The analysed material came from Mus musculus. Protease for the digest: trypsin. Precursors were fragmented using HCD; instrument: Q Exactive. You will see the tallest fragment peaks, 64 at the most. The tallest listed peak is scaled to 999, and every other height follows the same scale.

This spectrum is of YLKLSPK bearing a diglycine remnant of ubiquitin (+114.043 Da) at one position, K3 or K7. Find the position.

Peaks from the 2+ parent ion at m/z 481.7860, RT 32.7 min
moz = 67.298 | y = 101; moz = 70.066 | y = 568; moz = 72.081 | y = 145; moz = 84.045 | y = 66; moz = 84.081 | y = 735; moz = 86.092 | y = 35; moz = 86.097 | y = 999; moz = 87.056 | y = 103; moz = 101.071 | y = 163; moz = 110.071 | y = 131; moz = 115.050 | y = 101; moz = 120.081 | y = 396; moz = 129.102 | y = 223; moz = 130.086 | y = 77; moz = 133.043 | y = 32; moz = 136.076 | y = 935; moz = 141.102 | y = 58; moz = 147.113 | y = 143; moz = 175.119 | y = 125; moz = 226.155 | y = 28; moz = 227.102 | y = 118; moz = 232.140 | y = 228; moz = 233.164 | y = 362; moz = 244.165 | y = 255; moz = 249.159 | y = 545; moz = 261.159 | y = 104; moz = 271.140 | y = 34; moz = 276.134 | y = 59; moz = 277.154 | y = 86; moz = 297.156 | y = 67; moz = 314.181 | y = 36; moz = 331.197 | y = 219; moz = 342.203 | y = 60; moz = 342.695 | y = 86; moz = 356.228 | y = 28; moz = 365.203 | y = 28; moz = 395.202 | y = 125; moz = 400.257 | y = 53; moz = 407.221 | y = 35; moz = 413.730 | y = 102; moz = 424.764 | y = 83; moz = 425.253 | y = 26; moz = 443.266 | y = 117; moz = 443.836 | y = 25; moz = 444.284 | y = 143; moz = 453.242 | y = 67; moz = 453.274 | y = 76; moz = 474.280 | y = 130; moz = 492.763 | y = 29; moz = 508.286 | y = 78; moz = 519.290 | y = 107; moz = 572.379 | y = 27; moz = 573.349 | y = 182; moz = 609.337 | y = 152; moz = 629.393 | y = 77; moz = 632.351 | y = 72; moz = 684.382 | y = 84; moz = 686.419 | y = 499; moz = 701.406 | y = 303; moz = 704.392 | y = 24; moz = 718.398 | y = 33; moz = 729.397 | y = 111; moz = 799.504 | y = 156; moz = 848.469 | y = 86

Modification at K3 explains y1 at 147.113, y2 at 244.165 and y3 at 331.197; modification at K7 does not. K3 bears the modification, and the peptide is YLK[+114.0429]LSPK.

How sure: firm, 99%
Explained peaks: 70.066: P immonium; 84.081: K-17 immonium; 86.097: L/I immonium; 129.102: y1-18; 130.086: y1-17; 136.076: Y immonium; 147.113: y1; 226.155: y2-18; 244.165: y2; 249.159: a2; 277.154: b2; 331.197: y3; 356.228: internal-LK[+114.0429]; 400.257: y6^2; 444.284: y4; 519.290: b3; 686.419: y5; 799.504: y6